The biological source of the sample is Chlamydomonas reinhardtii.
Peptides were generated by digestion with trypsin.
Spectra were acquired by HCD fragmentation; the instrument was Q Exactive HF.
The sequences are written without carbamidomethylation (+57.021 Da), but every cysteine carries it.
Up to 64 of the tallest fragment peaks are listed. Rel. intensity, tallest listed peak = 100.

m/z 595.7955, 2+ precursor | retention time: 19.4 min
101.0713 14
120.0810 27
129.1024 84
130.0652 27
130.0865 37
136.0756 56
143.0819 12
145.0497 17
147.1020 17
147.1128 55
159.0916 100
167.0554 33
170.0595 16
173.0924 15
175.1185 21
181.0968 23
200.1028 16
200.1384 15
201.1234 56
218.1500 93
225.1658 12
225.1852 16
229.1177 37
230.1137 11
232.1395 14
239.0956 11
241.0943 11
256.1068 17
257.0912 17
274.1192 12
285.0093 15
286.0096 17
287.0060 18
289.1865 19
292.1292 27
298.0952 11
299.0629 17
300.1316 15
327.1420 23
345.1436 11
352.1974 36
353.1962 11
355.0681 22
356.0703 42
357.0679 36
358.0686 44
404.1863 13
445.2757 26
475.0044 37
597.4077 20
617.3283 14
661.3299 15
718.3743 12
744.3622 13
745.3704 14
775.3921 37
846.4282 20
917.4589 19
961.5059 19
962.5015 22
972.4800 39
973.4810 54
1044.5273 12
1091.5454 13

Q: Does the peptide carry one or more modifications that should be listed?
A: Yes, the peptide bears deamidation on N8.

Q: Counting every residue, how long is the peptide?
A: 13 residues.

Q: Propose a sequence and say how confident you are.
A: WSAAGTGN[Deamidated]GVAAK [0.98]

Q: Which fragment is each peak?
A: 129.1024 is y_1-H2O, 130.0865 is y_1-NH3, 147.1128 is y_1, 159.0916 is immonium W, 200.1028 is int. AAG, 200.1384 is y_2-H2O, 201.1234 is y_2-NH3, 218.1500 is y_2, 230.1137 is int. SAA, 256.1068 is b_2-H2O, 274.1192 is b_2, 289.1865 is y_3, 327.1420 is b_3-H2O, 445.2757 is y_5, 617.3283 is y_7, 718.3743 is y_8, 775.3921 is y_9, 846.4282 is y_10, 917.4589 is y_11

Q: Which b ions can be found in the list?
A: b2.

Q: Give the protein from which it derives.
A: Uncharacterized protein (CHLRE_16g658900v5, A0A2K3CTE7), residues 274 to 286.